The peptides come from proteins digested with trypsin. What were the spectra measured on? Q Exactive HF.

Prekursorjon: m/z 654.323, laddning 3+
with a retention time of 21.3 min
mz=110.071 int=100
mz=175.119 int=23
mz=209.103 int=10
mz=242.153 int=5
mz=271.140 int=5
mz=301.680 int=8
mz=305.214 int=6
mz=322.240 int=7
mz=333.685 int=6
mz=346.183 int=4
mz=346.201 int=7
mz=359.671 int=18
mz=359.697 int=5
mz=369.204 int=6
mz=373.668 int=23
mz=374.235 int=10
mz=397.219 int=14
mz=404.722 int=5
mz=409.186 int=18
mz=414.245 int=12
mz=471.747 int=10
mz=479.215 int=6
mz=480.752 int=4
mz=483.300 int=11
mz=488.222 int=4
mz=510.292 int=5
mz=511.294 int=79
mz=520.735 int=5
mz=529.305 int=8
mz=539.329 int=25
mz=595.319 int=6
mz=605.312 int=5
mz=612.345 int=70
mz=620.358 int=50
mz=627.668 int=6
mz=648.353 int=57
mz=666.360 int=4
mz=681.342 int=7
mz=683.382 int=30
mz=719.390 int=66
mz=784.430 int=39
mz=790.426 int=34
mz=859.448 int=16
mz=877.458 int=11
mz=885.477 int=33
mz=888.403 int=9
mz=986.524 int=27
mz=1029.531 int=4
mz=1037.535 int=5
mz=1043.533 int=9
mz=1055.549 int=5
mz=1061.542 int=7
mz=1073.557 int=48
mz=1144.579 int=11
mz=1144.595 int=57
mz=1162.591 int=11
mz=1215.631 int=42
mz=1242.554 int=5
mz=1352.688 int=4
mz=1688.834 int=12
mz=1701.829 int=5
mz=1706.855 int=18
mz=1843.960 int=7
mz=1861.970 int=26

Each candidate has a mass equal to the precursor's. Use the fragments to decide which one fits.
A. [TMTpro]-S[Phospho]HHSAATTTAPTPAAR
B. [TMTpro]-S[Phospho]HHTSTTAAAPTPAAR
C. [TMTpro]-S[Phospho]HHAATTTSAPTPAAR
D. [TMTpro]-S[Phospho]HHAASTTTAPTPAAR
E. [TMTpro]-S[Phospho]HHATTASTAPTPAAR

D, which is [TMTpro]-S[Phospho]HHAASTTTAPTPAAR. Counting the matched b and y ions gives 11 for A, 7 for B, 11 for C, 15 for D and 12 for E.

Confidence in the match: 0.99
Identified fragments: 175.119 is y_1; 414.245 is y_4; 612.345 is y_6; 683.382 is y_7; 784.430 is y_8; 885.477 is y_9; 986.524 is y_10; 1073.557 is y_11; 1144.595 is y_12; 1215.631 is y_13; 1352.688 is y_14; 373.668 is b_3(2+); 409.186 is b_4(2+); 888.403 is b_5; 488.222 is b_6(2+); 397.219 is y_4-NH3; 595.319 is y_6-NH3; 666.360 is y_7-NH3; 333.685 is y_7-NH3(2+); 1055.549 is y_11-H2O; 511.294 is b_2-H3PO4; 648.353 is b_3-H3PO4; 719.390 is b_4-H3PO4; 790.426 is b_5-H3PO4; 877.458 is b_6-H3PO4; 479.215 is b_6-H2O(2+); 209.103 is internal HA; 110.071 is imm. H; 305.214 is tag ion